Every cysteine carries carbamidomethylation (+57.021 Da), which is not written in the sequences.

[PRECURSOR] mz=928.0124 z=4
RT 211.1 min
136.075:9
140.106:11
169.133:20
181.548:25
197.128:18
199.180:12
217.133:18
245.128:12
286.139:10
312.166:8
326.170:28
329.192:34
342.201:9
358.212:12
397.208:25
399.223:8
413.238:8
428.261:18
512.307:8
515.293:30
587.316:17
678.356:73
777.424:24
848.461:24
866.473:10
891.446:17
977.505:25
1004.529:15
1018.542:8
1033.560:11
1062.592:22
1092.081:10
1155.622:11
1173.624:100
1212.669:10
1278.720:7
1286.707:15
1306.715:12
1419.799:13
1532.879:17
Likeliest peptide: LLDAVDTYIPVPARDLEK[Propionyl]PFLLPVEAVYSVPGR
P(correct): 75%
Fragment ions: [(1173.624, "y11"), (678.356, "y6"), (329.192, "y3"), (515.293, "y5"), (326.170, "PVE internal"), (977.505, "y9"), (397.208, "PVEA internal"), (777.424, "y7"), (848.461, "y8"), (169.133, "PV-CO internal"), (428.261, "y4"), (197.128, "PV internal"), (217.133, "PF-CO internal"), (891.446, "b8"), (587.316, "y11²⁺"), (1004.529, "b9"), (1286.707, "y12"), (245.128, "PF internal"), (358.212, "PFL internal"), (199.180, "a2"), (1033.560, "b18²⁺"), (1155.622, "b20²⁺"), (286.139, "DAV internal"), (342.201, "b3"), (136.075, "imm Y"), (413.238, "b4"), (512.307, "b5"), (312.166, "y3-NH3"), (399.223, "LDAV internal")]

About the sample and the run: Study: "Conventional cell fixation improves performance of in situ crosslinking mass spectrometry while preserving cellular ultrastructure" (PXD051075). The study's record names Escherichia coli and Homo sapiens. Experimental condition: strain: A549; material: cells; treatment: no fixation; dose: 1 mM labeling reagent; time: 30 min labeling; medium: Ham's F-12K with 10% FBS. Digestion of the proteins employed trypsin. These are HCD spectra acquired on Orbitrap Eclipse.